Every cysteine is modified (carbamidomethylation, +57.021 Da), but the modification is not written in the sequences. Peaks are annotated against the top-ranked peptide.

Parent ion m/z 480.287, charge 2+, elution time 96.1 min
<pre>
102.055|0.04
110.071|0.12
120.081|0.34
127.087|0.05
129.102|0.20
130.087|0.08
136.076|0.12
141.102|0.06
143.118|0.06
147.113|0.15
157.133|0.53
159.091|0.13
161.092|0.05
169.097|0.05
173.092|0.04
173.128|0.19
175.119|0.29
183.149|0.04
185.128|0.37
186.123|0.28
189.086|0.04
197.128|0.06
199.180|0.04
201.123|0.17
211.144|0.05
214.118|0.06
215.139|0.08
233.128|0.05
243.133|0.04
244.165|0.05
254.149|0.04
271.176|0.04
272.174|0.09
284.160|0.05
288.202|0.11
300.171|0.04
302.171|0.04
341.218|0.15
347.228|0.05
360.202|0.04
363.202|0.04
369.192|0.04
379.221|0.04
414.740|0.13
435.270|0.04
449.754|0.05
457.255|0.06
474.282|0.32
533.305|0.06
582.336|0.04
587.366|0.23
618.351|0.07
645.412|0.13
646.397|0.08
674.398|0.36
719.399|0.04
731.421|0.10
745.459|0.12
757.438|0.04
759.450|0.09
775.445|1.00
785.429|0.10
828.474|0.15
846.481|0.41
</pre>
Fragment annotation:
775.45,y6+
157.13,a2+
846.48,y7+
185.13,b2+
674.40,y5+
474.28,y3+
175.12,y1+
587.37,y4+
173.13,internal SL-CO
201.12,internal SL
828.47,y7-H2O+
159.09,immonium W
414.74,y7-H2O++
288.20,y2+
272.17,internal LW-CO
457.26,y3-NH3+
284.16,internal TSL-H2O
161.09,internal TS-CO
379.22,y6-H2O++
757.44,y6-H2O+
271.18,y2-NH3+
302.17,internal TSL
173.09,internal AT
189.09,internal TS
300.17,internal LW
Interpretation: LATSLWLR
Conf.: almost certain
Modifications: none; Elemental formula: C45H74N12O11; Monoisotopic mass: 958.5600 Da; Share of listed intensity explained: 60%; Cleavages seen: 7 of 7; Neutral mass: 958.559 Da

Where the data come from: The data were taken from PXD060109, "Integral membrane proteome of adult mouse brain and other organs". The biological material was derived from Mus musculus. Sample conditions: genotype: wild type; material: intestine; extract: integral membrane fraction (carbonate-extracted); time: adult. The digestion used trypsin.